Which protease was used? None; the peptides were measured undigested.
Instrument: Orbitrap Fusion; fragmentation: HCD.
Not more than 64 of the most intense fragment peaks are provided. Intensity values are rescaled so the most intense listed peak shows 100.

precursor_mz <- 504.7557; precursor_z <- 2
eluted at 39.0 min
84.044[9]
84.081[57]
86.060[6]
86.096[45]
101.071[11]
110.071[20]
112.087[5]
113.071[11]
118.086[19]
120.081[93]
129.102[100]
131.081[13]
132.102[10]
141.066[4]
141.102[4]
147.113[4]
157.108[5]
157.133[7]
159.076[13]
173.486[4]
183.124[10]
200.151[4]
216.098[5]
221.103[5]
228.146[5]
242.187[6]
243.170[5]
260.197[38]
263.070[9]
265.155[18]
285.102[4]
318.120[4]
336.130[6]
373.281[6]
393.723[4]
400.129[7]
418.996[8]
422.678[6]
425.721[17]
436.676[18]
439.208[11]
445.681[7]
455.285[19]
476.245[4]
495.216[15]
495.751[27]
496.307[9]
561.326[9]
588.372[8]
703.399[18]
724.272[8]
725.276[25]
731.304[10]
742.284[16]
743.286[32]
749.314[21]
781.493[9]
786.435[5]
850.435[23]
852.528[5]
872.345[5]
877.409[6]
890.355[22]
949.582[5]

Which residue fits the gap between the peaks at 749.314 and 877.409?
Here the gap is 128.095, a match for lysine (K) with its residue mass of 128.095.

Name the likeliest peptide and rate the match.
GTM[Oxidation]DSQIKI, 99%

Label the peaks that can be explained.
imm Q-NH3 84.04 | imm K-NH3 84.08 | imm L/I 86.10 | imm Q 101.07 | a2 131.08 | y1 132.10 | b2-H2O 141.07 | b2 159.08 | y2-H2O 242.19 | y2-NH3 243.17 | y2 260.20 | y3 373.28 | y7-CH4SO 2+ 393.72 | y7 2+ 425.72 | b8 2+ 439.21 | y8 2+ 476.25 | precursor-H2O 2+ 495.75 | y5 588.37 | y6 703.40 | b7-H2O 731.30 | b7 749.31 | y7-CH4SO 786.44 | y7 850.44 | b8 877.41

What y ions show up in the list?
y1, y2, y3, y5, y6, y7 and y8.